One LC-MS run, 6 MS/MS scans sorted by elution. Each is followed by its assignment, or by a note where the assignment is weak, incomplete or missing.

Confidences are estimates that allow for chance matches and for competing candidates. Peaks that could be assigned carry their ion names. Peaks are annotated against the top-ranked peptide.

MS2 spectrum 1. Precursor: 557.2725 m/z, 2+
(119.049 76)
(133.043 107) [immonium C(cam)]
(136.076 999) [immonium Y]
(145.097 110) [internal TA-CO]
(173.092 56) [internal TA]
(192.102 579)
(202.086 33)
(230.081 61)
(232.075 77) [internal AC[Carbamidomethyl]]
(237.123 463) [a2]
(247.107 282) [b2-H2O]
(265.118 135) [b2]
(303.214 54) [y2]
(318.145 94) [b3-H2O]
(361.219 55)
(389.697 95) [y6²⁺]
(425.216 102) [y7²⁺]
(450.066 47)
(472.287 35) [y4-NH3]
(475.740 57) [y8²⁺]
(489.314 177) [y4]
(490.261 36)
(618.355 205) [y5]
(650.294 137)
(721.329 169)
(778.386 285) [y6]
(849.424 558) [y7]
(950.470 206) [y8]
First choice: YTAC[Carbamidomethyl]ESVRK
Estimated probability: 0.90
PTMs: carbamidomethylation on C4; Molecular formula: C46H76N14O16S; Error: +1.8 ppm

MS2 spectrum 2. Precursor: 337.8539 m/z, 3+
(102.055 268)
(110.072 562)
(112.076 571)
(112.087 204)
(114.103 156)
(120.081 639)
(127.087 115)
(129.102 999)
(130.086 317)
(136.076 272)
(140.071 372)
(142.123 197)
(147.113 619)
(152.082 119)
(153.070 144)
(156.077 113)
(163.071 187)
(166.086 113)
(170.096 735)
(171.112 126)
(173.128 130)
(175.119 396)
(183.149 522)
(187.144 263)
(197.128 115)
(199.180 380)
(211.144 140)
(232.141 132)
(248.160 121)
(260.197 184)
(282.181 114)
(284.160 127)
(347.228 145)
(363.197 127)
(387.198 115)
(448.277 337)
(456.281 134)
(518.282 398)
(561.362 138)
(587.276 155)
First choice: no confident match

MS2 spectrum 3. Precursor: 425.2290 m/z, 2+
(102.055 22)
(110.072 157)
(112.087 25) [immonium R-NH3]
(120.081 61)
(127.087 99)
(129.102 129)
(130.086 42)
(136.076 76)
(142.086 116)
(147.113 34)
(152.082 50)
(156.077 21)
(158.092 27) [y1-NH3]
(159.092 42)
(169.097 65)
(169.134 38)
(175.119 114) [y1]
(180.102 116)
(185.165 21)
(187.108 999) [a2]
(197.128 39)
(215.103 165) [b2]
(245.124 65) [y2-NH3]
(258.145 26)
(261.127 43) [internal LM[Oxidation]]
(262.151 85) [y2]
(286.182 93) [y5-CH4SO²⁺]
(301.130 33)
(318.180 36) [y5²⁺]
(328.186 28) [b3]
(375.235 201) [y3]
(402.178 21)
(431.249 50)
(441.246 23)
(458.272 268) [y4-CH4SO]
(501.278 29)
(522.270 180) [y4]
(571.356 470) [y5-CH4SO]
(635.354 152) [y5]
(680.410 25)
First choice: DVLM[Oxidation]ISR
Estimated probability: 0.99
PTMs: oxidation on M4; Molecular formula: C35H64N10O12S; Error: +1.0 ppm

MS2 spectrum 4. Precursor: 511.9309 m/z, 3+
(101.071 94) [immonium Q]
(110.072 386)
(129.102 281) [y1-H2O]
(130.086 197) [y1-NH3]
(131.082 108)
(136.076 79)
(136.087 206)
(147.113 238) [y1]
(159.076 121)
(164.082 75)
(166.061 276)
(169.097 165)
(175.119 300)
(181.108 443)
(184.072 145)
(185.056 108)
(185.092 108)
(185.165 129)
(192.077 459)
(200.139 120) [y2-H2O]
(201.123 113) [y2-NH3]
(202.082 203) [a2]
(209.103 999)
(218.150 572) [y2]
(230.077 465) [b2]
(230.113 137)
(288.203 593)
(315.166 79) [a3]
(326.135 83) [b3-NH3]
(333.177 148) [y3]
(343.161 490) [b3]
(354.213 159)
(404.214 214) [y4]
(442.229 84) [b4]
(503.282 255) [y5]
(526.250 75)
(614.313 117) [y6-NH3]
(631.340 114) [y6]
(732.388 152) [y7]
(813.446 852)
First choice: NDLVSATTTQVADAK
Estimated probability: 0.99
PTMs: none; Molecular formula: C63H108N18O26; Error: +1.7 ppm

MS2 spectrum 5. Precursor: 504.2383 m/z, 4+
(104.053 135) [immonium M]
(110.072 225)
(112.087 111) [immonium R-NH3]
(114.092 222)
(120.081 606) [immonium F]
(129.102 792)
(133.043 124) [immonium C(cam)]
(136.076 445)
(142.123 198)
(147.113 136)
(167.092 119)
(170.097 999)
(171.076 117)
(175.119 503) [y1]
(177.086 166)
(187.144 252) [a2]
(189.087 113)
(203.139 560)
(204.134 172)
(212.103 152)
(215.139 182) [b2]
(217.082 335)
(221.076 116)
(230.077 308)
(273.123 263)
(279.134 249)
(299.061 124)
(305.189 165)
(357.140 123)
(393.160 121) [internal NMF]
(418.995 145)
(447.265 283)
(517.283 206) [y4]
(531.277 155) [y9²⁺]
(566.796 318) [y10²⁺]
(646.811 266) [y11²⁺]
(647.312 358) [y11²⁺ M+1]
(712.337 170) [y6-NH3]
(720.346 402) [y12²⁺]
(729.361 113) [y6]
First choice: ITDNMFC[Carbamidomethyl]AGFKPDEGRR
Estimated probability: 0.99
PTMs: carbamidomethylation on C7; Molecular formula: C85H132N26O27S2; Error: +2.2 ppm

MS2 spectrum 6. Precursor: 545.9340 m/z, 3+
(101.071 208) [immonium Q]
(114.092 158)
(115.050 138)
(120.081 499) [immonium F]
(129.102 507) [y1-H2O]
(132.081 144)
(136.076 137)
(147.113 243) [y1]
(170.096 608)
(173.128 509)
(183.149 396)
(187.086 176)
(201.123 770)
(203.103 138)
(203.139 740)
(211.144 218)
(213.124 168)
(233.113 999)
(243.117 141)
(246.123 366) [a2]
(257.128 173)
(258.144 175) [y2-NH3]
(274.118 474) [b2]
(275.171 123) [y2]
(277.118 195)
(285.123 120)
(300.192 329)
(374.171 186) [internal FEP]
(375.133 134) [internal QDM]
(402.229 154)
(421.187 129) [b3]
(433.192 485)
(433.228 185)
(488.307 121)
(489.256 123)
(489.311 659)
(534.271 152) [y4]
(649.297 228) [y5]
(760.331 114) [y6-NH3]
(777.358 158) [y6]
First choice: SWFEPLVQDMQQK
Estimated probability: 0.99
PTMs: none; Molecular formula: C74H110N18O22S; Error: +2.4 ppm

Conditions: Source organism: Equus caballus. Recorded for this sample: material: synovial fluid; extract: ProteoMiner depleted. Proteins were subjected to digestion with trypsin. Spectrometer: Q Exactive.